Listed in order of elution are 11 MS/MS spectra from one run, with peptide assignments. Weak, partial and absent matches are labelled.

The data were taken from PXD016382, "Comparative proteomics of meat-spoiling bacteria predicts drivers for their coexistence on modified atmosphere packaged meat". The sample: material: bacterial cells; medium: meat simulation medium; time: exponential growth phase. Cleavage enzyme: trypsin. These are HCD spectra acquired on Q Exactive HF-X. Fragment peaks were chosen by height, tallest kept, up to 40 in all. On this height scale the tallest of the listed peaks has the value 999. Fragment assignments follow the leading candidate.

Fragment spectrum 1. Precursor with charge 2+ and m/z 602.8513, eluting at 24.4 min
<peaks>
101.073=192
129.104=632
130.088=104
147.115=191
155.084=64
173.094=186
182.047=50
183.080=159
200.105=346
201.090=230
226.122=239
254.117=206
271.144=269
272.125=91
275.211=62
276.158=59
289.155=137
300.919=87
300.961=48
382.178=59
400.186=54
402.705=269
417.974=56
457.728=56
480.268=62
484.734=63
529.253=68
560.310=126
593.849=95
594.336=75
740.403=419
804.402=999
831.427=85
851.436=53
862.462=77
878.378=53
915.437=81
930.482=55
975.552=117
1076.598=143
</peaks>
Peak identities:
129.104 y1-H2O
130.088 y1-NH3
147.115 y1
275.211 y2
593.849 parent-H2O²⁺
594.336 parent-NH3²⁺
862.462 y7
930.482 b8
975.552 y8
1076.598 y9
Assignment: KTITDEEIKK
Assignment confidence: 0.90
Intensity explained: 24%
Source protein: ABC transporter ATP-binding protein (RAK27_10390, A0AAW9K749)
Protein positions: 108-117
Residues whose order the peaks leave open: T4-I8

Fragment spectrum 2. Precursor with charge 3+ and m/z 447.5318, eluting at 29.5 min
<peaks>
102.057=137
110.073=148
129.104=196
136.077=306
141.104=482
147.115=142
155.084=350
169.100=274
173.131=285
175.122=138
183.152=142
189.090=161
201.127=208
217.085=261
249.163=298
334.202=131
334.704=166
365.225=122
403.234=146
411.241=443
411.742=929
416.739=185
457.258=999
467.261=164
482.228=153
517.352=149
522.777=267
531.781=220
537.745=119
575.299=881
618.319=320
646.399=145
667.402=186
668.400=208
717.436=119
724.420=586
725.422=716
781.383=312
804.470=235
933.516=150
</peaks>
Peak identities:
102.057 imm. E
110.073 imm. H
136.077 imm. Y
175.122 y1
403.234 y3
Assignment: MTEM[+15.9949]EYHEVR
Assignment confidence: 0.30
Also possible: M[+15.9949]TEMEYHEVR [0.30]; anything else [0.40]
The doubt is over which residue is modified.

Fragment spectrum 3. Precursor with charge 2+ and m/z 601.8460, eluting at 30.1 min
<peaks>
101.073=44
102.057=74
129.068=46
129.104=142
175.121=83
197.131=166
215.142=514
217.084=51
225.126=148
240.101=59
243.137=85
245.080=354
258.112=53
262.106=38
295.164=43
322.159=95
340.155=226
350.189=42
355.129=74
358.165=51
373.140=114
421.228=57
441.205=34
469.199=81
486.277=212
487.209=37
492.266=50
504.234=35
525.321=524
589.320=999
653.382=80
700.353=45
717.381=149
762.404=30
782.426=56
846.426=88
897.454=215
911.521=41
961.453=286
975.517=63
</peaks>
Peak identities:
175.121 y1
762.404 y6
975.517 y8
Assignment: VKNVNIM[+15.9949]NVR
Assignment confidence: 0.90
Intensity explained: 3%
Source protein: Large ribosomal subunit protein uL23 (rplW, A0AAW9JV42)
Protein positions: 50-59
Residues whose order the peaks leave open: V1-K2, N3-V4, N5-V9

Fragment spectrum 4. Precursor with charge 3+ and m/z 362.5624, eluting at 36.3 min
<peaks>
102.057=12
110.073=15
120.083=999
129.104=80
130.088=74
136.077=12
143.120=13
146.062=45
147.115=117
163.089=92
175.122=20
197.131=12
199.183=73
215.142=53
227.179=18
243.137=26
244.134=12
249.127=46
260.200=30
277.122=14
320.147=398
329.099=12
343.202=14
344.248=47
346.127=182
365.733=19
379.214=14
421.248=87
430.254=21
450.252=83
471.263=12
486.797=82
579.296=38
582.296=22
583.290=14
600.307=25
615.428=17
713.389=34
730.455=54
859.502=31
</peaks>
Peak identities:
102.057 imm. E
129.104 y1-H2O
130.088 y1-NH3
147.115 y1
199.183 a2
227.179 b2
260.200 y2
365.733 y6²⁺
421.248 y7-H2O²⁺
430.254 y7²⁺
471.263 internal DKNI
486.797 y8²⁺
615.428 y5
713.389 b6
730.455 y6
859.502 y7
Assignment: ILEDKNIIK
Assignment confidence: 0.99
Intensity explained: 26%
Source protein: Endolytic murein transglycosylase (mltG, A0AAW9K061)
Protein positions: 90-98
Residues whose order the peaks leave open: K5-N6

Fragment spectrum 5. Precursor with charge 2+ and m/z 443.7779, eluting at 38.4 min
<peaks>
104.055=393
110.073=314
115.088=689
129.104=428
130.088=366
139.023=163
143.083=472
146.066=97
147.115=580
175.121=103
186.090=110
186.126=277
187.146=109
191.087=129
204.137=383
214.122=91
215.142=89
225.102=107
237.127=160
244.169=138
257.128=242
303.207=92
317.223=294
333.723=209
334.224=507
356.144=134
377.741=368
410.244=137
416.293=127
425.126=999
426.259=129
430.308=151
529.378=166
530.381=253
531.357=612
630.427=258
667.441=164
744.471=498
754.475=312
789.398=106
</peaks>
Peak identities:
115.088 a2
129.104 y1-H2O
130.088 y1-NH3
143.083 b2
147.115 y1
186.090 internal AN
186.126 y2-H2O
187.146 internal TL-CO
204.137 y2
214.122 internal NV
215.142 internal TL
257.128 b3
317.223 y3
430.308 y4
531.357 y5
630.427 y6
744.471 y7
Assignment: AANVTLIGK
Assignment confidence: 0.99
Intensity explained: 52%
Source protein: BMC domain-containing protein (RAK27_04080, A0AAW9K0D6)
Protein positions: 28-36
Residues whose order the peaks leave open: none

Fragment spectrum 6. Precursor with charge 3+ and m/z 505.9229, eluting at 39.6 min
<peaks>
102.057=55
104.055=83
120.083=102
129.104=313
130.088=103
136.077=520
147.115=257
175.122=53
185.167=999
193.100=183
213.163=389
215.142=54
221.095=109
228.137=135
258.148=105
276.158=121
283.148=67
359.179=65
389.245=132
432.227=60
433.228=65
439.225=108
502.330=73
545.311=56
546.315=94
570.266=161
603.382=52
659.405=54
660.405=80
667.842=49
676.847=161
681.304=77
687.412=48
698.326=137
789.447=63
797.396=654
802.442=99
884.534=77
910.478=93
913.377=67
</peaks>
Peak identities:
102.057 imm. E
120.083 imm. F
129.104 y1-H2O
130.088 y1-NH3
136.077 imm. Y
147.115 y1
258.148 y2-H2O
276.158 y2
283.148 a2
389.245 y3
502.330 y4
603.382 y5
667.842 y11-H2O²⁺
676.847 y11²⁺
913.377 b7
Assignment: YFRDESDTILEK
Assignment confidence: 0.99
Intensity explained: 35%
Source protein: Transglutaminase family protein (RAK27_00225, A0AAW9JTR6)
Protein positions: 200-211
Residues whose order the peaks leave open: F2-D7
Likely also present: VIVQMYEK (2+), giving b2 213.163, y3 439.225, y4 570.266, y5 698.326, y6 797.396, y7 910.478

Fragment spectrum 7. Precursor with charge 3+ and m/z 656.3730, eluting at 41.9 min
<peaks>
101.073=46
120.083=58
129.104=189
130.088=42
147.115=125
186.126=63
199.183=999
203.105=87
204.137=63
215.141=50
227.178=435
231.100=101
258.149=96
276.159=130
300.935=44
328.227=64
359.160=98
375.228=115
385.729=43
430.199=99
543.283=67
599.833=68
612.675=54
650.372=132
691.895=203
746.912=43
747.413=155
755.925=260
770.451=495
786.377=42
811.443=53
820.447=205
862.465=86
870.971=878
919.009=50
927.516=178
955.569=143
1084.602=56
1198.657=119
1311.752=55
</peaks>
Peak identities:
101.073 imm. Q
129.104 y1-H2O
130.088 y1-NH3
147.115 y1
186.126 internal GK
199.183 a2
203.105 internal TE-CO
215.141 internal LT
227.178 b2
231.100 internal TE
258.149 y2-H2O
276.159 y2
328.227 b3
359.160 internal TEQ
375.228 y3
385.729 y7²⁺
430.199 internal TEQA
599.833 y11²⁺
650.372 parent-H2O³⁺
691.895 y13²⁺
747.413 y14-NH3²⁺
755.925 y14²⁺
770.451 y7
811.443 y15-H2O²⁺
820.447 y15²⁺
862.465 y16-NH3²⁺
870.971 y16²⁺
919.009 y17-NH3²⁺
927.516 y17²⁺
955.569 y9
1198.657 y11
1311.752 y12
Assignment: ILTEQALNEGKPANIVEK
Assignment confidence: 0.99
Intensity explained: 93%
Source protein: Elongation factor Ts (tsf, A0AAW9JZS4)
Protein positions: 208-225
Residues whose order the peaks leave open: N8-E9, G10-K11, P12-I15

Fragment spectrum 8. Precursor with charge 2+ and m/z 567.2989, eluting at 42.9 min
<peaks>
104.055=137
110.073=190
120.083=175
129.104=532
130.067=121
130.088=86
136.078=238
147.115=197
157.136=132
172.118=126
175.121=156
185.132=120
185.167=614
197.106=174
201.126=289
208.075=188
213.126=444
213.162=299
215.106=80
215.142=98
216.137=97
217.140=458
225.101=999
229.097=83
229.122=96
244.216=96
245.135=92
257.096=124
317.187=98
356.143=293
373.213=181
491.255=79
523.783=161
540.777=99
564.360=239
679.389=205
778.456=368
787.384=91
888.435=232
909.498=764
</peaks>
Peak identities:
104.055 imm. M
110.073 imm. H
136.078 imm. Y
175.121 y1
197.106 a2
201.126 internal DI-CO
215.106 internal VD
225.101 b2
229.122 internal DI
356.143 b3
491.255 internal VDIY
523.783 y8²⁺
564.360 y4
679.389 y5
778.456 y6
909.498 y7
Assignment: SHMVDIYLR
Assignment confidence: 0.99
Intensity explained: 48%
Source protein: GNAT family N-acetyltransferase (RAK27_16995, A0AAW9JXJ1)
Protein positions: 2-10
Residues whose order the peaks leave open: I6-L8

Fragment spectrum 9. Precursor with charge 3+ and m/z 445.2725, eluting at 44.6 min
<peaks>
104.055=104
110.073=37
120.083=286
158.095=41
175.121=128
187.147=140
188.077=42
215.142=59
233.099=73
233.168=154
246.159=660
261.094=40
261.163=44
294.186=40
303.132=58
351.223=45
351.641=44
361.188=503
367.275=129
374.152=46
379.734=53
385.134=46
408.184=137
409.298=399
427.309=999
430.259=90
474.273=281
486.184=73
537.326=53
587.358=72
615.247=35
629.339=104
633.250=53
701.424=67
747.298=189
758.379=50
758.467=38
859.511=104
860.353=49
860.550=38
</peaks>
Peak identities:
120.083 imm. F
158.095 y1-NH3
175.121 y1
233.168 a2
261.163 b2
294.186 y5-NH3²⁺
351.223 y6²⁺
379.734 y7²⁺
430.259 y8²⁺
537.326 y10²⁺
587.358 y5-NH3
758.467 y7
859.511 y8
Assignment: LFTLTGPTVTKR
Assignment confidence: 0.90
Intensity explained: 20%
Source protein: YslB family protein (RAK27_06865, A0AAW9JXZ5)
Protein positions: 86-97
Residues whose order the peaks leave open: L1-F2, T3-L4, P7-K11
Likely also present: C[+57.0215]SHTFNLLDAR (3+), giving y2 246.159, y3 361.188, b3 385.134, y4 474.273, b4 486.184, b5 633.250, b6 747.298

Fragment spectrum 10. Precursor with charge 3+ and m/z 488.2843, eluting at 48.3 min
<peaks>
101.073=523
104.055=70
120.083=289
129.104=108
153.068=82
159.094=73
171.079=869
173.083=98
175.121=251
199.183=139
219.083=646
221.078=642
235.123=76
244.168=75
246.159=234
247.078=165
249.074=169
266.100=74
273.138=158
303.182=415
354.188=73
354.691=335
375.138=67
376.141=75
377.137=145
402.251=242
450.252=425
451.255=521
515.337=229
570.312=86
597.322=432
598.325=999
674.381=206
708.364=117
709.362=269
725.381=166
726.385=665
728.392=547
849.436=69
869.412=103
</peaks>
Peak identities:
175.121 y1
199.183 a2
402.251 y4
515.337 y5
570.312 y10²⁺
849.436 b7
Assignment: ILPHC[+57.0215]DLVIGGIR
Assignment confidence: 0.90
Intensity explained: 9%
Source protein: Sugar kinase (RAK27_10190, A0AAW9JZV7)
Protein positions: 188-200
Residues whose order the peaks leave open: I1-P3, H4-L7, G10-I12

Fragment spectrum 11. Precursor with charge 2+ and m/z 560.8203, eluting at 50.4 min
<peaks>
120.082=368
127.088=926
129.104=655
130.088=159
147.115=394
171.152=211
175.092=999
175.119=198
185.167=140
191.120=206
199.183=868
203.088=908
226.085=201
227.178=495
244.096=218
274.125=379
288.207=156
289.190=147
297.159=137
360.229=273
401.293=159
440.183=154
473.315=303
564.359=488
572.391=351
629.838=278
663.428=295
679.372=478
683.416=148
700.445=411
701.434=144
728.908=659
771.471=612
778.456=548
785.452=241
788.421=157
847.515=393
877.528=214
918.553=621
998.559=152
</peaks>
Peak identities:
120.082 imm. F
129.104 y1-H2O
130.088 y1-NH3
147.115 y1
175.092 a2
203.088 b2
274.125 b3
289.190 y3
360.229 y4
473.315 y5
683.416 y7-NH3
700.445 y7
847.515 y8
918.553 y9
Assignment: AMAFQVIAAAK
Assignment confidence: 0.98
Intensity explained: 41%
Residues whose order the peaks leave open: A1-M2, Q5-V6
Likely also present: ENVDVYLLR (2+), giving y1 175.119, b2 244.096, y2 288.207, y3 401.293, y4 564.359, y5 663.428, y6 778.456, y7 877.528